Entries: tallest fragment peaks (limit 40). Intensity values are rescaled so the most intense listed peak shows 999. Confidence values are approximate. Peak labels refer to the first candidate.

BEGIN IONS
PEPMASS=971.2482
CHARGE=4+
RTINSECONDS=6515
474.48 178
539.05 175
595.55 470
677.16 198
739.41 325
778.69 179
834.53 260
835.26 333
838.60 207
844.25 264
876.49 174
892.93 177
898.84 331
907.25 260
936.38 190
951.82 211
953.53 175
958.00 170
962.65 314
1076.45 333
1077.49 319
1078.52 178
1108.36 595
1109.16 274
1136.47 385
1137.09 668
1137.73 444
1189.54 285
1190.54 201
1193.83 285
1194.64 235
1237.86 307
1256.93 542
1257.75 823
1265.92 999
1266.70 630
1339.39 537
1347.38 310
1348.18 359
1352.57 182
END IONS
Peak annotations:
778.69  y11 2+
1108.36  y17 2+
739.41  y17 3+
1137.09  y18 2+ +G
1193.83  y19 2+ +N
1265.92  y21 2+ +GS
844.25  y21 3+
1347.38  y22 2+ +Y
898.84  y22 3+
936.38  y23 3+ +L
876.49  b6
474.48  b7 2+ +A
1076.45  b8 +E
1189.54  b9 +L
1352.57  b10 +Y
834.53  b14 2+
1190.54  b9 13C
Rank 1: [TMT6plex]-VPMN[Deamidated]GFAELYGSNGPQSFTVEQWGTPDK[TMT6plex]LPR [0.80]
Precursor neutral mass: 3880.964 Da

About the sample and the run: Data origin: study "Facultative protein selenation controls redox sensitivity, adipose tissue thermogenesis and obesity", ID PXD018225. Sample organism: Mus musculus. Protease for the digest: trypsin. Fragment spectra were generated by CID and measured on LTQ Orbitrap Velos. Low-resolution MS/MS; allow 0.5 m/z on fragment masses.